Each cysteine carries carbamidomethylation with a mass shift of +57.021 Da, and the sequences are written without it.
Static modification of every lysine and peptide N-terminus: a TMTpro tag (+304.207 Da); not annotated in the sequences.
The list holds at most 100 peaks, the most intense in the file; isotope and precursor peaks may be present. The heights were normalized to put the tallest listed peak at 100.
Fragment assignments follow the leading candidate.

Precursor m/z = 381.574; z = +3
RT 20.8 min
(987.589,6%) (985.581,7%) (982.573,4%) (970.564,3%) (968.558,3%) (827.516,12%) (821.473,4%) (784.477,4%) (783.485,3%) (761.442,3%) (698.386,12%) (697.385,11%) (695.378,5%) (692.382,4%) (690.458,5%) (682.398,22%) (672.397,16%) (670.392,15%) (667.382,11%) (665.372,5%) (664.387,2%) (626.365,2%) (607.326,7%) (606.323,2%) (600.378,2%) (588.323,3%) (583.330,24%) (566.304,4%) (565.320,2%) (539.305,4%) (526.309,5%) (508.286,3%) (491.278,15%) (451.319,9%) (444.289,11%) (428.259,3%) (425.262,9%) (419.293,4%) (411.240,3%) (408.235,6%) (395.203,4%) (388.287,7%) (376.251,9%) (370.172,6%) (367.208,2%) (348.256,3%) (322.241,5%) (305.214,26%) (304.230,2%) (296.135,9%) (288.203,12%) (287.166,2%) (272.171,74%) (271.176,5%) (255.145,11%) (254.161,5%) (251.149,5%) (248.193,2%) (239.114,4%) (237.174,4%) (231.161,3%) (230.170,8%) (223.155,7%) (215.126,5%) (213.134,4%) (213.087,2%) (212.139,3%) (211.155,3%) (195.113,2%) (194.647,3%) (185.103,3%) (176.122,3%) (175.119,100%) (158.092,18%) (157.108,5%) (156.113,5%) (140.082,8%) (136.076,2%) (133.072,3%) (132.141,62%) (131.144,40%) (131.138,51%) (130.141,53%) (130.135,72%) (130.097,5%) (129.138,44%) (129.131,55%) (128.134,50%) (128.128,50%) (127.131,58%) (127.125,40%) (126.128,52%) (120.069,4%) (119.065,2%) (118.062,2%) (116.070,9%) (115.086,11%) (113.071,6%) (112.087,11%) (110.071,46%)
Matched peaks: 175.119 (y1+ +R); 288.203 (y2+ +I); 425.262 (y3+ +H); 213.134 (y3++); 526.309 (y4+ +T); 583.330 (y5+ +G); 682.398 (y6+ +V); 231.161 (b1++ +R); 428.259 (b5++); 157.108 (y1-H2O+); 158.092 (y1-NH3+); 271.176 (y2-NH3+); 408.235 (y3-NH3+); 255.145 (y4-NH3++); 565.320 (y5-H2O+); 566.304 (y5-NH3+); 664.387 (y6-H2O+); 665.372 (y6-NH3+); 600.378 (b3-NH3+); 296.135 (internal GTH); 395.203 (internal VGTH); 110.071 (immonium H); 112.087 (immonium R-NH3); 305.214 (tag ion); 126.128 (reporter ion); 127.125 (reporter ion); 127.131 (reporter ion); 128.128 (reporter ion); 128.134 (reporter ion); 129.131 (reporter ion); 129.138 (reporter ion); 130.135 (reporter ion); 130.141 (reporter ion); 131.138 (reporter ion); 131.144 (reporter ion); 132.141 (reporter ion); 176.122 (y1+ isotope)
Candidate peptides:
1. RVGTHIR, 0.99
Intensity explained: 70% | Bonds covered: 6 of 6 | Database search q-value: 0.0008 | From protein: Large ribosomal subunit protein eL36 (Rpl36, P47964) | Species: Mus musculus | Stretches of unproven order: none

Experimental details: Sampled organism(s): Mus musculus. Sample conditions: material: chondrocytes; extract: total protein (unenriched); fraction: 02. Digestion was done with trypsin. Analysis was carried out on Orbitrap Fusion Lumos.